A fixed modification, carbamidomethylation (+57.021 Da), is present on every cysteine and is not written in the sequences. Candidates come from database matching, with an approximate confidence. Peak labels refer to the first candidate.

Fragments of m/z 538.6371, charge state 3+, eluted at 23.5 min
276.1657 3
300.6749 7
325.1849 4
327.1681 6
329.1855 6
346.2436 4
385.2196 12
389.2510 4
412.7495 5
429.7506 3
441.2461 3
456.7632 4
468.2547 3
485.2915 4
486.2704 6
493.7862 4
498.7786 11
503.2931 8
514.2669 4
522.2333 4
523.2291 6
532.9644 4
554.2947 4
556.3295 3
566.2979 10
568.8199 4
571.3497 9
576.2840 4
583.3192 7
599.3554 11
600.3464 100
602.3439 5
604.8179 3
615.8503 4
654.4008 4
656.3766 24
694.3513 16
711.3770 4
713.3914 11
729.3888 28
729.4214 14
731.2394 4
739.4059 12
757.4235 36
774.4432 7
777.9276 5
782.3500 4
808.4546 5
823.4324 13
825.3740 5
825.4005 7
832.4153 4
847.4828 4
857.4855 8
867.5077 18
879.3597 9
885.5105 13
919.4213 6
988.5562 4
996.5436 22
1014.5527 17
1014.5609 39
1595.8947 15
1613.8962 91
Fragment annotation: 276.1657 [y2 +TR], 389.2510 [y3 +I], 503.2931 [y4 +N], 600.3464 [y5 +P], 300.6749 [y5++], 729.3888 [y6 +E], 857.4855 [y7 +K], 385.2196 [b3 +RID], 486.2704 [b4 +T], 599.3554 [b5 +L], 656.3766 [b6 +G], 757.4235 [b7 +T], 885.5105 [b8 +K], 1014.5609 [b9 +E], 485.2915 [y4-H2O], 583.3192 [y5-NH3], 711.3770 [y6-H2O], 468.2547 [b4-H2O], 739.4059 [b7-H2O], 867.5077 [b8-H2O], 996.5436 [b9-H2O], 498.7786 [b9-H2O++], 604.8179 [b11-NH3++], 729.4214 [a7], 532.9644 [prec-NH3+++], 1613.8962 [prec], 325.1849 [int PNI]
Plausible peptides: {"RIDTLGTKEPNITR": "99%"}
Share of listed intensity explained: 68%
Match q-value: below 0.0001
Measured neutral mass: 1612.889 Da
Order not fixed by the main ion series: R1-D3, T13-R14
Another precursor seems to contribute: HDPTAPYFK/2 at m/z 538.26, with 522.2333 [b5], 554.2947 [y4], 782.3500 [b7], 823.4324 [y7]

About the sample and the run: Sample organism: Caulobacter vibrioides NA1000. Experimental condition: strain: NA1000; material: whole cells. Peptides were produced with trypsin as the protease. The data come from timsTOF Pro.